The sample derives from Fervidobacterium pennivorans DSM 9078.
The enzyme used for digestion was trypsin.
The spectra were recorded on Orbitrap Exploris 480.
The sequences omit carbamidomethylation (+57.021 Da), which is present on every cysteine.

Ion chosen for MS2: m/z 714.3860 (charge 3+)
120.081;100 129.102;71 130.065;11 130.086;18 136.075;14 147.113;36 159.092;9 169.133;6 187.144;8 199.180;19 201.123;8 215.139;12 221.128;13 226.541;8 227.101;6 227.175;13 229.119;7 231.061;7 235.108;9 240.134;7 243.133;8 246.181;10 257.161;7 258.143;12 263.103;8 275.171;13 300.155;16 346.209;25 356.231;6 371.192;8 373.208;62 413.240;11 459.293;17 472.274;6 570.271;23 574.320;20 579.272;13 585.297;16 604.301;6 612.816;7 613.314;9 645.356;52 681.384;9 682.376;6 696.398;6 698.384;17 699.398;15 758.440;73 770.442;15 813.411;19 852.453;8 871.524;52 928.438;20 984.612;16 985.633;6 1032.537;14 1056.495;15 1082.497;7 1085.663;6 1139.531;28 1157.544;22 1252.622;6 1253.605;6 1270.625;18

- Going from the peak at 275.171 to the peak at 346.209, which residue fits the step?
  The residue mass of alanine (A) is 71.037, which matches the gap of 71.038.

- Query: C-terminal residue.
  K, that is, lysine.

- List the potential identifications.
  KNINDIDDQTLILADIAQK [99%]

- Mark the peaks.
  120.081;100[?] 129.102;71[y1-H2O+] 130.065;11[?] 130.086;18[y1-NH3+] 136.075;14[?] 147.113;36[y1+] 159.092;9[?] 169.133;6[?] 187.144;8[TL-CO internal] 199.180;19[LI-CO internal] 201.123;8[DI-CO internal] 215.139;12[TL internal] 221.128;13[?] 226.541;8[?] 227.101;6[?] 227.175;13[LI internal] 229.119;7[DI internal] 231.061;7[DD internal] 235.108;9[?] 240.134;7[?] 243.133;8[?] 246.181;10[?] 257.161;7[y2-H2O+] 258.143;12[y2-NH3+] 263.103;8[?] 275.171;13[y2+] 300.155;16[LAD internal] 346.209;25[y3+] 356.231;6[b3+] 371.192;8[ADIA internal] 373.208;62[?] 413.240;11[ILAD internal] 459.293;17[y4+] 472.274;6[?] 570.271;23[b10-H2O++] 574.320;20[y5+] 579.272;13[b10++] 585.297;16[b5+] 604.301;6[?] 612.816;7[?] 613.314;9[?] 645.356;52[y6+] 681.384;9[?] 682.376;6[?] 696.398;6[?] 698.384;17[b6+] 699.398;15[?] 758.440;73[y7+] 770.442;15[?] 813.411;19[b7+] 852.453;8[?] 871.524;52[y8+] 928.438;20[b8+] 984.612;16[y9+] 985.633;6[?] 1032.537;14[?] 1056.495;15[b9+] 1082.497;7[?] 1085.663;6[y10+] 1139.531;28[b10-H2O+] 1157.544;22[b10+] 1252.622;6[b11-H2O+] 1253.605;6[b11-NH3+] 1270.625;18[b11+]

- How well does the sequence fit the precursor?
  By calculation the m/z is 714.3865, which means an error of -0.6 ppm.

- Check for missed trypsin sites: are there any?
  1 altogether: after K1.

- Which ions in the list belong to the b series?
  b3, b5, b6, b7, b8, b9, b10 and b11.